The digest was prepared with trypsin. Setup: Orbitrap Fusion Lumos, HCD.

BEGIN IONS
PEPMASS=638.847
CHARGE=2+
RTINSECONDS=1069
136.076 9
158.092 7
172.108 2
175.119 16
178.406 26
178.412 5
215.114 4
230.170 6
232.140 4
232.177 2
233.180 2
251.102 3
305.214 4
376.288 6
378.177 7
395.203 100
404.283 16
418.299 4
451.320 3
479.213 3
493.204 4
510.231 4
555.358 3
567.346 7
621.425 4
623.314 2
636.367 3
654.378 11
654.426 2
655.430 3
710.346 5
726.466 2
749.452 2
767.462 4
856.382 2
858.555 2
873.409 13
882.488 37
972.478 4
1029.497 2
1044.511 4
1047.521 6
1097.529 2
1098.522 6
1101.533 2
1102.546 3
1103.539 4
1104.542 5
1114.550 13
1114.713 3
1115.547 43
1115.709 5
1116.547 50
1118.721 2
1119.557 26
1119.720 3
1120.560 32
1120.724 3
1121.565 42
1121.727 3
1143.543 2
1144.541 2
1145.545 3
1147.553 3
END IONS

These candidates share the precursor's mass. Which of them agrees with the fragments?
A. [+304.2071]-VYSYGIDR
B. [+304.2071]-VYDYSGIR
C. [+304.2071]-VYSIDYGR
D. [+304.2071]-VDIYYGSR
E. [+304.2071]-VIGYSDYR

Chosen: C ([+304.2071]-VYSIDYGR). For the b and y ions, the match counts are 7 for A, 5 for B, 12 for C, 3 for D and 3 for E.

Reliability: 99%
Ion assignments: 136.08 imm Y, 158.09 y(1)-NH3, 175.12 y(1), 215.11 y(2)-NH3, 232.14 y(2), 251.10 internal YS, 305.21 tag ion, 376.29 a(1), 378.18 y(3)-NH3, 395.20 y(3), 404.28 b(1), 479.21 internal YSID, 493.20 y(4)-NH3, 510.23 y(4), 567.35 b(2), 623.31 y(5), 636.37 b(3)-H2O, 654.38 b(3), 710.35 y(6), 749.45 b(4)-H2O, 767.46 b(4), 856.38 y(7)-NH3, 873.41 y(7), 882.49 b(5)